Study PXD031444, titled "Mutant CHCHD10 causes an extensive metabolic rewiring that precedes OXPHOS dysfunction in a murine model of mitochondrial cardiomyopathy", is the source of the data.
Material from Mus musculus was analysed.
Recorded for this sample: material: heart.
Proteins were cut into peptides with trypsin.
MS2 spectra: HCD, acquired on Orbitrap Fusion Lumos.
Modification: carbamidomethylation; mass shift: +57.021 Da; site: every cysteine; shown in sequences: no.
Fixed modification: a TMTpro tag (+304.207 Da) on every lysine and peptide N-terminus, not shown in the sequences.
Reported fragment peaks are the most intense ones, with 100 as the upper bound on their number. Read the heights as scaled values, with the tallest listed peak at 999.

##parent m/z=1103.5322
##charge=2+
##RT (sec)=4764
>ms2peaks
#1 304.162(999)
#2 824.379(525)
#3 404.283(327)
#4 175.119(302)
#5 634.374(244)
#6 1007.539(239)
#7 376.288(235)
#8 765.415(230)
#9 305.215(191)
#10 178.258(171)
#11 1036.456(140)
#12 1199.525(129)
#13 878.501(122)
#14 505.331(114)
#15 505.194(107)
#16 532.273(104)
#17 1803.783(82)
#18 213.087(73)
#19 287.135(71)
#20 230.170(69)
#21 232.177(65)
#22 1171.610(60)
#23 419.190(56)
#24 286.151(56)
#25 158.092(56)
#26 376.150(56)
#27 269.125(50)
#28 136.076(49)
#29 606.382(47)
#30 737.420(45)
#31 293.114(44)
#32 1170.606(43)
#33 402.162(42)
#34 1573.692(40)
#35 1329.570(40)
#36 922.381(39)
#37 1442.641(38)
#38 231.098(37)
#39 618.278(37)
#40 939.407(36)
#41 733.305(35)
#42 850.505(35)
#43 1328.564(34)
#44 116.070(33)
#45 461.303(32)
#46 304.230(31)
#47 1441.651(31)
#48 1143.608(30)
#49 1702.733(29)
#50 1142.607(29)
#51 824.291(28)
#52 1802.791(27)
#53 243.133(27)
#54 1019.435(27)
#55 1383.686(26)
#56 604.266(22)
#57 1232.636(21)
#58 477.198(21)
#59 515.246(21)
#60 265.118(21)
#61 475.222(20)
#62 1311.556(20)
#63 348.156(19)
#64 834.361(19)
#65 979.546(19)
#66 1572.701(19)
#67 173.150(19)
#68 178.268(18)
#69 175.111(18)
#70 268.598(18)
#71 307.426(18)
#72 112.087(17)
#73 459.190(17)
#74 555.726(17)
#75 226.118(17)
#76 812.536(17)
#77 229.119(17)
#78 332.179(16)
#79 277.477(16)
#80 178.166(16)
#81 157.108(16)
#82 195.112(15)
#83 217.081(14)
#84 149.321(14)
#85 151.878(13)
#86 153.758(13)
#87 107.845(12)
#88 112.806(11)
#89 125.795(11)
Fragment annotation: [(175.119, "y1+"), (304.162, "y2+"), (419.190, "y3+"), (532.273, "y4+"), (824.379, "y6+"), (939.407, "y7+"), (1036.456, "y8+"), (1199.525, "y9+"), (1328.564, "y10+"), (1441.651, "y11+"), (1572.701, "y12+"), (1802.791, "y14+"), (404.283, "b1+"), (505.331, "b2+"), (634.374, "b3+"), (765.415, "b4+"), (878.501, "b5+"), (1007.539, "b6+"), (1170.606, "b7+"), (157.108, "y1-H2O+"), (158.092, "y1-NH3+"), (286.151, "y2-H2O+"), (287.135, "y2-NH3+"), (402.162, "y3-NH3+"), (515.246, "y4-NH3+"), (922.381, "y7-NH3+"), (1019.435, "y8-NH3+"), (376.288, "a1+"), (606.382, "a3+"), (737.420, "a4+"), (850.505, "a5+"), (979.546, "a6+"), (1142.607, "a7+"), (213.087, "internal-PD"), (229.119, "internal-LD"), (231.098, "internal-TE"), (243.133, "internal-LE"), (265.118, "internal-EY-CO"), (293.114, "internal-EY"), (376.150, "internal-YPD"), (475.222, "internal-TEML"), (505.194, "internal-EYPD"), (618.278, "internal-PDYEL"), (733.305, "internal-PDYELD"), (112.087, "immonium R-NH3"), (136.076, "immonium Y"), (305.215, "whole tag"), (1143.608, "a7+ isotope"), (1171.610, "b7+ isotope"), (1329.570, "y10+ isotope")]
Possible peptides:
  VTEMLEYPDYELDER (very strong, 99%)
Mods: only the fixed ones
Molecular formula: C91[13C]7H149N19[15N]2O34S
Calculated monoisotopic mass: 2205.0472 Da
Precursor mass error: +1.2 ppm
Matched intensity: 83%
Organism: Mus musculus
Order taken from the database: Y10-E11